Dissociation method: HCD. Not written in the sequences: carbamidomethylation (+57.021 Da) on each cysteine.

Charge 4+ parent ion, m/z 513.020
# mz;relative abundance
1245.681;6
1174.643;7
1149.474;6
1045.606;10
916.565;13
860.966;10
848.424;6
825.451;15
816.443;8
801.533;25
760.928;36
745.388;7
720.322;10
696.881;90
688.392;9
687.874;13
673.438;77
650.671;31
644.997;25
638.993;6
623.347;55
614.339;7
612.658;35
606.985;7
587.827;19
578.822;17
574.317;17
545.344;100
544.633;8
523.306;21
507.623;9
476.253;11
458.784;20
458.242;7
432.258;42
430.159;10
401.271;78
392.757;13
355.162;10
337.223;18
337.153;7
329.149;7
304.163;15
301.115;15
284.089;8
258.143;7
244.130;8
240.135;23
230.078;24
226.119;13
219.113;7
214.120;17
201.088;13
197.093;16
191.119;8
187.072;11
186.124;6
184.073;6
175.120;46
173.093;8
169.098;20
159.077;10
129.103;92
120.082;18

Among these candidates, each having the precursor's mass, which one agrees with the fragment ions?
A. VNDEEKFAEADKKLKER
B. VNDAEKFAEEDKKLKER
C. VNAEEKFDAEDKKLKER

Answer: B
Ion types: b and y; matched: 16 for A, 26 for B and 15 for C.

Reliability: good, 90%
Identified fragments:
120.08,F immonium
159.08,int. DA-CO
173.09,int. AE-CO
175.12,y1
186.12,a2
187.07,int. DA
191.12,int. FA-CO
197.09,b2-NH3
201.09,int. AE
214.12,b2
219.11,int. FA
230.08,int. ND
240.14,int. EK-H2O
244.13,int. DK
258.14,int. EK
301.12,int. NDA
304.16,y2
329.15,b3
337.22,y5++
392.76,y6-NH3++
401.27,y6++
430.16,int. NDAE
432.26,y3
458.78,y7++
476.25,int. AEKF
507.62,y12+++
523.31,y8++
545.34,y4
574.32,y14+++
578.82,y9-H2O++
587.83,y9++
612.66,y15+++
614.34,y10-H2O++
623.35,y10++
650.67,y16+++
673.44,y5
687.87,y11-H2O++
696.88,y11++
760.93,y12++
801.53,y6
816.44,y13-H2O++
825.45,y13++
860.97,y14++
916.57,y7
1045.61,y8
1174.64,y9
1245.68,y10